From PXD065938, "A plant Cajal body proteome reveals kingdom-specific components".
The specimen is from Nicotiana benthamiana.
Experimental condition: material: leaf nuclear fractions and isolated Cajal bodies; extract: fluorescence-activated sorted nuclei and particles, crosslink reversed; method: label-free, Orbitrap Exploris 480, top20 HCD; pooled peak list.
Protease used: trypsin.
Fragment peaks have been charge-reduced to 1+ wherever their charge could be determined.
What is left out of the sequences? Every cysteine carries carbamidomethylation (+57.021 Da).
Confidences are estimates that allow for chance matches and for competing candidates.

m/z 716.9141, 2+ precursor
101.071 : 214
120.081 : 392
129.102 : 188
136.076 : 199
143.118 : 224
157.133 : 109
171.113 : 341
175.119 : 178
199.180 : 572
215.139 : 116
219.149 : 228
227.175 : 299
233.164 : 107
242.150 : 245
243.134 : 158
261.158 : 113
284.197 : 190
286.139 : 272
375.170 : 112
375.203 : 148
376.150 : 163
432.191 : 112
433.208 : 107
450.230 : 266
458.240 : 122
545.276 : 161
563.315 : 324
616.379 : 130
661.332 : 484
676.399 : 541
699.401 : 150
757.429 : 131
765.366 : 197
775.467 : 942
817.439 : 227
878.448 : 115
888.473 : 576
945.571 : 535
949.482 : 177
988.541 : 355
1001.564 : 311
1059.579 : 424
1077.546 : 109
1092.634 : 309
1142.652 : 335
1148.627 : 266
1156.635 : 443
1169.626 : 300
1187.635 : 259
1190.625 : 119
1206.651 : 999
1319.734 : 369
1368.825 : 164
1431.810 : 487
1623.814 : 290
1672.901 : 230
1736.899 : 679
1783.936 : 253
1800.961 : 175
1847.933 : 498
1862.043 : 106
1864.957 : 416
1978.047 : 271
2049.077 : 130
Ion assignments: 175.12 [y1 +R]; 450.23 [y4 +STS]; 563.32 [y5 +L]; 676.40 [y6 +I]; 775.47 [y7 +V]; 945.57 [y9 +GI]; 1206.65 [y12 +GGM[+15.9949]]; 1319.73 [y13 +L]; 227.18 [b2 +IL]; 284.20 [b3 +G]; 545.28 [b6 +GM[+15.9949]G]; 757.43 [b8 +IV]; 433.21 [y4-NH3]; 1142.65 [y12-CH4SO]; 199.18 [a2]; 375.17 [internal-LGGM[+15.9949]]
Best candidate: ILGGM[+15.9949]GIVILSTSR - 99%
PTMs: oxidation on M5; Theoretical neutral mass: 1431.8119 Da; Share of listed intensity explained: 33%; Cleavages seen: 10 of 13; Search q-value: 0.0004